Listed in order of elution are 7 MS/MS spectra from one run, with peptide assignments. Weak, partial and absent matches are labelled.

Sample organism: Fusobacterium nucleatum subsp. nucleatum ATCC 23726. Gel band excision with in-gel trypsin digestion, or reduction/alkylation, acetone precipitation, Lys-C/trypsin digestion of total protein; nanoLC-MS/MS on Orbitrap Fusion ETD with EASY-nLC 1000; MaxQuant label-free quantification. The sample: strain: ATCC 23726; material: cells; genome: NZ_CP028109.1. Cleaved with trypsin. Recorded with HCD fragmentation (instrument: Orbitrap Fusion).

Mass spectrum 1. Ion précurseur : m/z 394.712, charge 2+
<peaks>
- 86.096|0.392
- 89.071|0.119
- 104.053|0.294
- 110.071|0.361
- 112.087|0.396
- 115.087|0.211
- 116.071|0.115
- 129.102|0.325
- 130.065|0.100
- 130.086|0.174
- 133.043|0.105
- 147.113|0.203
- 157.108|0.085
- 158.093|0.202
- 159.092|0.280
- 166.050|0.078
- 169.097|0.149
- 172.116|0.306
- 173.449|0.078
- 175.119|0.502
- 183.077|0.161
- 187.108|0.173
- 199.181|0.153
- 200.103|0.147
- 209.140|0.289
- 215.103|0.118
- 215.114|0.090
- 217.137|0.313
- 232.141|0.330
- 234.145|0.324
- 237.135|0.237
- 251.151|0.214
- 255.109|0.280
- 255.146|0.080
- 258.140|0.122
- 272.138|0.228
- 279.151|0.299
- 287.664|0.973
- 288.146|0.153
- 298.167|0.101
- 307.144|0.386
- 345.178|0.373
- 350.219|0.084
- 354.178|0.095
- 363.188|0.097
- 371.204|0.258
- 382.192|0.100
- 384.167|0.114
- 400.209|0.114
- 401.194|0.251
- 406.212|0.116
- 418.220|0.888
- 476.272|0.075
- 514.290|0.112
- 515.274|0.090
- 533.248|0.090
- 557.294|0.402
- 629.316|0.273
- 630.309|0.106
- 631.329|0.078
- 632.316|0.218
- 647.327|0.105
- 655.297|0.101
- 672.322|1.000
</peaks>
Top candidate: unassigned

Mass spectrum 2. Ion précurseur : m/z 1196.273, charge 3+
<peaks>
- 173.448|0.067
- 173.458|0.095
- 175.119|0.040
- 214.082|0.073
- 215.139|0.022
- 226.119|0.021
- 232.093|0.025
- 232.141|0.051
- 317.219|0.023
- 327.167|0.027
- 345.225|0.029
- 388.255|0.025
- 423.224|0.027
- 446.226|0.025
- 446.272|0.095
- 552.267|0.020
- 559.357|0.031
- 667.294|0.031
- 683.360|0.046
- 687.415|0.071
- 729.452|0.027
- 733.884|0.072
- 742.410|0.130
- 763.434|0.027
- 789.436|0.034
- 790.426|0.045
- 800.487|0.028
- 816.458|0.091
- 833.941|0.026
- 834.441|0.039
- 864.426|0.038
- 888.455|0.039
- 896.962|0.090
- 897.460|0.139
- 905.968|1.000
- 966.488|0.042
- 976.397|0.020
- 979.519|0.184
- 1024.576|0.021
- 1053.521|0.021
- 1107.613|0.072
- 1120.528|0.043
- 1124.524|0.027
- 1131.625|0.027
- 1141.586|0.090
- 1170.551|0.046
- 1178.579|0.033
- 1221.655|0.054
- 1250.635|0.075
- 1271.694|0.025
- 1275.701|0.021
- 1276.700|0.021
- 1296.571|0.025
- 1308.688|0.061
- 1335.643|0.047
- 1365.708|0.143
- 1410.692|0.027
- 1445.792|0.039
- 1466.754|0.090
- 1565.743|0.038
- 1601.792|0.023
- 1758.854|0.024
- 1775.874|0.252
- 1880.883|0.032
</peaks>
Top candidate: no confident match

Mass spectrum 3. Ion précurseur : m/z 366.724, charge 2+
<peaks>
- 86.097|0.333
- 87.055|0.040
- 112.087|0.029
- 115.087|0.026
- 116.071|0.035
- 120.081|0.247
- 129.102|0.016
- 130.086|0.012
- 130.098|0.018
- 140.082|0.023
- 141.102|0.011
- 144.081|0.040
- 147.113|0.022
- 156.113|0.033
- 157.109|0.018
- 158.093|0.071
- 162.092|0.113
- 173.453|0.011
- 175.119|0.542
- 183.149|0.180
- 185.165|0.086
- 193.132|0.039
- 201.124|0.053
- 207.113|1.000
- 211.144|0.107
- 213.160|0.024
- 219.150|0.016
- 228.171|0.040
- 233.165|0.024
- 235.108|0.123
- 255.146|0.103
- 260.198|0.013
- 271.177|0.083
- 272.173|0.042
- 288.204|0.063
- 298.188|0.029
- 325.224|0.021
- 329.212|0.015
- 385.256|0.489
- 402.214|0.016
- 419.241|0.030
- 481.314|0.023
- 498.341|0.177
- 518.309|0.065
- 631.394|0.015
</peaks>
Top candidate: unassigned

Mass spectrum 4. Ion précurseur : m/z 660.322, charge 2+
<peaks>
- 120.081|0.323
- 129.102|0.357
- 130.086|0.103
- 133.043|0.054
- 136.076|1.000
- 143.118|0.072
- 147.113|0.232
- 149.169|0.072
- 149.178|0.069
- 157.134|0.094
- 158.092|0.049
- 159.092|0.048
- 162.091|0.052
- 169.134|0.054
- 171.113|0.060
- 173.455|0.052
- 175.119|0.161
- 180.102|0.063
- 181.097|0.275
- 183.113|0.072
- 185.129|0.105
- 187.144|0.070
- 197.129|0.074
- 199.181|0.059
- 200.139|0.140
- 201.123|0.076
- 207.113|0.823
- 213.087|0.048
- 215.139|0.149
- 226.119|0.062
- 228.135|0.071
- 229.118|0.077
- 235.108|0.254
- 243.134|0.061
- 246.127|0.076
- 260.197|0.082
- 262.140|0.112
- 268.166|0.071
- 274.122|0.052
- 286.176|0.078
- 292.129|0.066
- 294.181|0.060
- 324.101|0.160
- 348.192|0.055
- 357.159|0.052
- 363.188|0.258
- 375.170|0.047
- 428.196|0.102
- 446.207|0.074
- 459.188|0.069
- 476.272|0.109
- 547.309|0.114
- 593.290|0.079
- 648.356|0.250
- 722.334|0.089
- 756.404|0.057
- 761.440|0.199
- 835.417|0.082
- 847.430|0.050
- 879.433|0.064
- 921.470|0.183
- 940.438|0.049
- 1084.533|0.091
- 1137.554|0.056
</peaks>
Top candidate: no confident match

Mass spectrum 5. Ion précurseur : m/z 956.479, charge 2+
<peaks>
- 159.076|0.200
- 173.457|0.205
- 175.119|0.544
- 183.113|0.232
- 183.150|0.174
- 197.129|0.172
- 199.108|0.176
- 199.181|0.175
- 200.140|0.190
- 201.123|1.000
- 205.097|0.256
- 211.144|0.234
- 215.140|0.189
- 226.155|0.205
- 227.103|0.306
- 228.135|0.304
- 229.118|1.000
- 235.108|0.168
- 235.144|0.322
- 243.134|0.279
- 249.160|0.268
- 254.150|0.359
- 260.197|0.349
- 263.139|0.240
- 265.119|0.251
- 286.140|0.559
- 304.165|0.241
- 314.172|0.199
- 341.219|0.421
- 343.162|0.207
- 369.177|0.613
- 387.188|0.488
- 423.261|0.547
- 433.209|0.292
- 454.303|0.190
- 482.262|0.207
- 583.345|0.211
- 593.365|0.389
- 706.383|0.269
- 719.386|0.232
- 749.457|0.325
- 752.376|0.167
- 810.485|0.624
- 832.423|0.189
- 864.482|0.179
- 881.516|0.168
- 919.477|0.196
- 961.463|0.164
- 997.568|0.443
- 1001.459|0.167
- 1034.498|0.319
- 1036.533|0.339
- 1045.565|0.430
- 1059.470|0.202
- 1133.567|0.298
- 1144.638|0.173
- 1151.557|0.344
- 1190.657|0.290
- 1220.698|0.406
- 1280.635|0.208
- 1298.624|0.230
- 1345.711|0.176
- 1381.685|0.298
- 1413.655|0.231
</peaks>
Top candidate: DLGTIDFNGDDGVGIYLK, probability 90%
Matched peaks: {"260.20": "y2", "423.26": "y3", "593.37": "y5", "749.46": "y7", "864.48": "y8", "1036.53": "y10", "229.12": "b2", "286.14": "b3", "387.19": "b4", "369.18": "b4-H2O", "482.26": "b5-H2O", "201.12": "a2"}

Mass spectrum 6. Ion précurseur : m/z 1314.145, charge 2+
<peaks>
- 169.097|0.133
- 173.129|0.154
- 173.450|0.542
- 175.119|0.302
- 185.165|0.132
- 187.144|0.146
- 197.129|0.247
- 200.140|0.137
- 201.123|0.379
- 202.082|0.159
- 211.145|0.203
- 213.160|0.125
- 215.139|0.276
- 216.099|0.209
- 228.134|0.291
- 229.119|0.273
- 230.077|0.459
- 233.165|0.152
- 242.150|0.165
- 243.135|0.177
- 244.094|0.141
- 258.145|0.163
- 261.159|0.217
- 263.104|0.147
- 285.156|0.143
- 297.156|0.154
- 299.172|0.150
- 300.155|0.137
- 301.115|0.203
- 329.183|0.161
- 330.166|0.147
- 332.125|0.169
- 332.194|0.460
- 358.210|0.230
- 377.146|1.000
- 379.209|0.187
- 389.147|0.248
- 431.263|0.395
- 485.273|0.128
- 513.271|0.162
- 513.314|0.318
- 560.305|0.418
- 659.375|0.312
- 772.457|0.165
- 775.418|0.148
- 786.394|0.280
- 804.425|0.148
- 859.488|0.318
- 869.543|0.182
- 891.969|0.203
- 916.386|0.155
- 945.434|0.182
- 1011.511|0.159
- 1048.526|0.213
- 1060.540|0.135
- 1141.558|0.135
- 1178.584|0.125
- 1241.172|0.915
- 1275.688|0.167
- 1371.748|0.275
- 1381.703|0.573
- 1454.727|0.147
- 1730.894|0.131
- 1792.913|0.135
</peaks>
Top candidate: NDFLTGGFLDGTNDSTLSIVEVGQK, probability 90%
Matched peaks: {"332.19": "y3", "431.26": "y4", "560.31": "y5", "659.38": "y6", "772.46": "y7", "859.49": "y8", "1275.69": "y12", "230.08": "b2", "377.15": "b3", "258.15": "y2-NH3", "1060.54": "y21-H2O(2+)", "202.08": "a2", "216.10": "internal TGG", "285.16": "internal VGQ", "329.18": "internal LTGG"}

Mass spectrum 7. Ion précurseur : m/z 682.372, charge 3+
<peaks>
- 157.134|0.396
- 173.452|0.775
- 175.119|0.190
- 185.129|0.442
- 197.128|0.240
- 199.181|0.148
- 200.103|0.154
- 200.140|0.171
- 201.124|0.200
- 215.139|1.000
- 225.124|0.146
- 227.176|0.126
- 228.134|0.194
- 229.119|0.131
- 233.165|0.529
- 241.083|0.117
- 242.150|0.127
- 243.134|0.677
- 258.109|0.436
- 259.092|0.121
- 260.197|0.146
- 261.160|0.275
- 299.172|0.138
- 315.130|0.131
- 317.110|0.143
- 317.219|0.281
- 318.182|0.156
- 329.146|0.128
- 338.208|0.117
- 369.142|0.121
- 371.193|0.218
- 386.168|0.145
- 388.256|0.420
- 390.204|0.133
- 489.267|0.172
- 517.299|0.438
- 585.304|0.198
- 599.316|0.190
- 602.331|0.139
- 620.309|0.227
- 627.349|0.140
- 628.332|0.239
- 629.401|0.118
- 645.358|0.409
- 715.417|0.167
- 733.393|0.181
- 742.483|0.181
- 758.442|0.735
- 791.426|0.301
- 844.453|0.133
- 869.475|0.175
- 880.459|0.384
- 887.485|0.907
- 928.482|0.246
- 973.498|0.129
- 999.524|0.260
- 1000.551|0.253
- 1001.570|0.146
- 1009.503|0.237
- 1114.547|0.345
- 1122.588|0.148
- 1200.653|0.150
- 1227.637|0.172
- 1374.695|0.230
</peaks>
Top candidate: unassigned
Some peaks fit a peptide that may have been co-isolated: IAADAQVFIDAHSTVTVER, 3+, precursor 681.69. Ions: y1 175.12, b2 185.13, b4 371.19, y7 791.43, y8 928.48, y9 999.52, y10 1114.55, y11 1227.64, y12 1374.70